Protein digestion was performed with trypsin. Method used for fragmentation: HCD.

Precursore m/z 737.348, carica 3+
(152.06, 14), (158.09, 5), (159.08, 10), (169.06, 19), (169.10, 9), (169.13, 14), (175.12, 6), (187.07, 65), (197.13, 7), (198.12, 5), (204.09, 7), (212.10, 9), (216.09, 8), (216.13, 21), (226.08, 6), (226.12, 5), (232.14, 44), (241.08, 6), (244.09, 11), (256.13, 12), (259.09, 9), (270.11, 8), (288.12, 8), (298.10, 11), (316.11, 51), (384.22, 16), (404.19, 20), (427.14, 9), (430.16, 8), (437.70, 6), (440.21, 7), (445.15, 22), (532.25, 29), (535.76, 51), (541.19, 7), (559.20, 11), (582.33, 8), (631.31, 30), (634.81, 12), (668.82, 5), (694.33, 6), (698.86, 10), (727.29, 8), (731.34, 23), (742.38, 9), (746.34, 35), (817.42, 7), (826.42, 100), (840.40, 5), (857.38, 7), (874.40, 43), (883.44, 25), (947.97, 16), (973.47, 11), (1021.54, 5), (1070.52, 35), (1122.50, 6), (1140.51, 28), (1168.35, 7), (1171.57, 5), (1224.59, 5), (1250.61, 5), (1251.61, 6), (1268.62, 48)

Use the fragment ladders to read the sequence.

The 3+ precursor at m/z 737.348 corresponds to a neutral mass of 2209.022 Da.

y ladder (C-terminus first), start = water + proton (19.018):
y1 175.12: +156.10 = R
y2 232.14: +57.02 = G
y4 404.19: +172.05 = a gap (could be D + G, in either order)
y5 532.25: +128.06 = Q
y6 631.31: +99.06 = V
y7 746.34: +115.03 = D
y8 874.40: +128.06 = Q
y9 973.47: +99.07 = V
y10 1070.52: +97.05 = P
y11 1171.57: +101.05 = T
y12 1268.62: +97.05 = P
How far from the last y ion to MH+? 941.41 = a stretch of undetermined residues

b series read N-terminus first; origin at a proton (1.007):
b 187.07: +186.06 = a gap (could be W, or A + D, or E + G, in either order)
b 316.11: +129.04 = E
b 445.15: +129.04 = E
b 559.20: +114.05 = N
b 727.29: +168.09 = a gap (could be A + P, in either order)
b 1140.51: +413.22 = a stretch of undetermined residues

b 727.29 plus y 1268.62 differs from the neutral mass plus two protons by 215.13 = a gap (could be K + S, in either order)

These steps get as far as [186.06 Da]EEN[168.09 Da][215.13 Da]PTPVQDVQ[172.05 Da]GR, leaving the gaps open.

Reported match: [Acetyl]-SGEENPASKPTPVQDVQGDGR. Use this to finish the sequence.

[Acetyl]-SG weighs 186.064, for the gap of 186.06.
PA weighs 168.090, for the gap of 168.09.
SK weighs 215.127, for the gap of 215.13.
GD weighs 172.048, for the gap of 172.05.
Whole peptide: calculated 2209.025 Da, measured 2209.022.

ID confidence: 99%
Assignments: 175.12 y1; 232.14 y2; 404.19 y4; 532.25 y5; 631.31 y6; 746.34 y7; 874.40 y8; 437.70 y8²⁺; 973.47 y9; 1070.52 y10; 535.76 y10²⁺; 1171.57 y11; 1268.62 y12; 634.81 y12²⁺; 698.86 y13²⁺; 742.38 y14²⁺; 826.42 y16²⁺; 883.44 y17²⁺; 947.97 y18²⁺; 694.33 y20³⁺; 187.07 b2; 316.11 b3; 445.15 b4; 559.20 b5; 727.29 b7; 1140.51 b11; 668.82 b13²⁺; 158.09 y1-NH3; 857.38 y8-NH3; 1250.61 y12-H2O; 817.42 y16-H2O²⁺; 169.06 b2-H2O; 298.10 b3-H2O; 427.14 b4-H2O; 541.19 b5-H2O; 1122.50 b11-H2O; 159.08 a2; 288.12 a3; 731.34 p-H2O³⁺; 169.10 int PA; 169.13 int PV-CO; 197.13 int PV; 198.12 int SK-H2O; 212.10 int NP; 216.13 int SK; 226.08 int EN-H2O; 241.08 int EE-H2O; 244.09 int EN; 256.13 int PAS; 259.09 int EE; 384.22 int PASK; 430.16 int GEEN; 440.21 int PVQD; 582.33 int PASKPT; 1251.61 y12-H2O iso1